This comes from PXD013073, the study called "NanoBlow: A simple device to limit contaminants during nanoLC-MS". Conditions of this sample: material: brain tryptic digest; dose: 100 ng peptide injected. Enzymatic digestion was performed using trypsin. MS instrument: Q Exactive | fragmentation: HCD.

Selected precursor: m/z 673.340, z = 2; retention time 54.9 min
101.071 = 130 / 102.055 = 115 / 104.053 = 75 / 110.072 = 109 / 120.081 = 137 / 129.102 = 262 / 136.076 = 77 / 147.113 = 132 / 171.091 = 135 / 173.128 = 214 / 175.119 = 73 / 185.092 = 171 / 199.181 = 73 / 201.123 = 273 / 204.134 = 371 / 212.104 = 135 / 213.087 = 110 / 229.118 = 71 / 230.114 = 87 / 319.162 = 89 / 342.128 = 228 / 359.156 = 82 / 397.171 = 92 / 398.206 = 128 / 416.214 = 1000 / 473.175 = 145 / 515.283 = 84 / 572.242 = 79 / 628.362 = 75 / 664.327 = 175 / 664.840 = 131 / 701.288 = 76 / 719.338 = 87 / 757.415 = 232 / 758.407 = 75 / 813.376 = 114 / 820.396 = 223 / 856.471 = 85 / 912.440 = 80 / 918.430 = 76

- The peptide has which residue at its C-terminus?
  K = lysine.

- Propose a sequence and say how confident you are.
  QTEMVELVPN[Deamidated]GK 0.99

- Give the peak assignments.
  101.071  a1
102.055  imm E
104.053  imm M
129.102  y1-H2O
147.113  y1
201.123  internal VE-CO
204.134  y2
212.104  b2-H2O
213.087  b2-NH3
229.118  internal VE
230.114  b2
319.162  y3
342.128  b3-NH3
359.156  b3
398.206  y4-H2O
416.214  y4
473.175  b4-NH3
515.283  y5
572.242  b5-NH3
628.362  y6
664.327  parent-H2O(2+)
701.288  b6-NH3
757.415  y7
813.376  b7-H2O
856.471  y8

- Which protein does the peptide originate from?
  Sodium-coupled neutral amino acid transporter 3 (Slc38a3, Q9DCP2), residues 6 to 17.

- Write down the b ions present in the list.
  b2 and b3.